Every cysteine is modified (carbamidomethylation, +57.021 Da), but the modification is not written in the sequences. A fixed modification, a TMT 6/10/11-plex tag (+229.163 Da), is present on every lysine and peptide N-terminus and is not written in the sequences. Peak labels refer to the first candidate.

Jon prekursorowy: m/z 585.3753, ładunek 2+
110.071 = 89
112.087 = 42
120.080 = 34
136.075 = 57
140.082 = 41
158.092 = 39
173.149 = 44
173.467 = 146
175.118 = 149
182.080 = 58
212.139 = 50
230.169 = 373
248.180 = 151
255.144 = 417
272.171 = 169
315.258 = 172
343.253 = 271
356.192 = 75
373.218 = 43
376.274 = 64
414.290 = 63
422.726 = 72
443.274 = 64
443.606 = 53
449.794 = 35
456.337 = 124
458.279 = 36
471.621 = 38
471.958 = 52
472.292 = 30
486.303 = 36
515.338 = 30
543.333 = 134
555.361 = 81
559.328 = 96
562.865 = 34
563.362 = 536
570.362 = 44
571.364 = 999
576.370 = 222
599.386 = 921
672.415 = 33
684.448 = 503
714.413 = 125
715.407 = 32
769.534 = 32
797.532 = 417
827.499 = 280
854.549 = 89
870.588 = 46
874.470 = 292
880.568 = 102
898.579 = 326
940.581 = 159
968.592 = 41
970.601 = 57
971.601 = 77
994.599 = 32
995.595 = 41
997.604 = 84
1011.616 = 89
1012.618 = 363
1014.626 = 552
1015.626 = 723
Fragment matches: y1 = 175.118, y2 = 272.171, y3 = 373.218, y4 = 486.303, y5 = 599.386, y6 = 714.413, y7 = 827.499, b1 = 343.253, b2 = 456.337, b3 = 571.364, b4 = 684.448, b5 = 797.532, b6 = 898.579, y1-NH3 = 158.092, y2-NH3 = 255.144, y3-NH3 = 356.192, b6-H2O = 880.568, a1 = 315.258, a5 = 769.534, a6 = 870.588, precursor-H2O++ = 576.370, Imm-R-NH3 = 112.087, whole tag = 230.169
Proposed sequence: LLDLLTPR
Probability: 0.99
Other candidates: none
Mods: only the fixed ones
Elemental formula: C51[13C]4H97N12[15N]O14
Intensity explained: 55%
Bond coverage: 7 of 7
Protein: Exonuclease domain-containing protein (CTHT_0008960, G0S071)
Location: 396-403
Organism: Chaetomium thermophilum
Neutral mass: 1168.736 Da
Order not shown by the fragments: none

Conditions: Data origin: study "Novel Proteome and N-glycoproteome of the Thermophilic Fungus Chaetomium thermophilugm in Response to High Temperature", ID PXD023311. The sample under study is from Thermochaetoides thermophila. Sample conditions: strain: CGMCC 3.17990; material: mycelium; medium: CCM medium; time: 3 days growth; temperature: 30, 50 and 55 °C mixed in one TMT set; fraction: 12. The protease used was trypsin. Note that the data were acquired on Q Exactive Plus with HCD fragmentation.